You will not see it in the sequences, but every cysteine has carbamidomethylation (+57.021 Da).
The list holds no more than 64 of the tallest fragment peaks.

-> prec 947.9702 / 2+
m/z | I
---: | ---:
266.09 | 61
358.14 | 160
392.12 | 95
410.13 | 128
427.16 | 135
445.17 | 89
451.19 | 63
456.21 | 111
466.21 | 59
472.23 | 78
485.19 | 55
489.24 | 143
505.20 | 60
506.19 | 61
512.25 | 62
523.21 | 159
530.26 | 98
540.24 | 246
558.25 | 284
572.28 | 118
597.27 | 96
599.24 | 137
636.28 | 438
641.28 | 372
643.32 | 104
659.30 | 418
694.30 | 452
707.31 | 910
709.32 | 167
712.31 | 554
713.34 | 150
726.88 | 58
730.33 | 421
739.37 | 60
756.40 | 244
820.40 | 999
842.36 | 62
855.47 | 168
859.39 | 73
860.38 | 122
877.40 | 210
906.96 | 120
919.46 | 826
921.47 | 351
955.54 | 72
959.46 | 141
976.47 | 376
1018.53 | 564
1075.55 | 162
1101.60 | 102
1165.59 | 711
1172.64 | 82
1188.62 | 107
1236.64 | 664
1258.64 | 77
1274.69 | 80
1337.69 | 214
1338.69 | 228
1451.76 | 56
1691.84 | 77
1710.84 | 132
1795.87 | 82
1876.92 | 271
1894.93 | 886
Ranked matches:
1) NADGSLTAFVVIAM[+15.9949]QEGR	almost certain
PTMs: oxidation on M14
Calculated monoisotopic mass: 1893.9255 Da
Mass error: +0.2 ppm
Share of listed intensity explained: 71%
Observed mass: 1893.926 Da
Order not shown by the fragments: N1-G4, Q15-R18
Fragment annotation: 358.14 (b_4); 427.16 (b_5-H2O); 445.17 (b_5); 489.24 (y_4); 530.26 (a_6); 540.24 (b_6-H2O); 558.25 (b_6); 572.28 (y_5-CH4SO); 636.28 (y_5); 641.28 (b_7-H2O); 643.32 (y_6-CH4SO); 659.30 (b_7); 707.31 (y_6); 730.33 (b_8); 820.40 (y_7); 855.47 (y_8-CH4SO); 859.39 (b_9-H2O); 860.38 (b_9-NH3); 877.40 (b_9); 919.46 (y_8); 976.47 (b_10); 1018.53 (y_9); 1075.55 (b_11); 1101.60 (y_10-CH4SO); 1165.59 (y_10); 1172.64 (y_11-CH4SO); 1188.62 (b_12); 1236.64 (y_11); 1337.69 (y_12); 1338.69 (y_12+i); 1691.84 (y_16-H2O); 1894.93 (prec)

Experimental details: Enzyme used for proteolysis: trypsin. Measured on timsTOF Pro.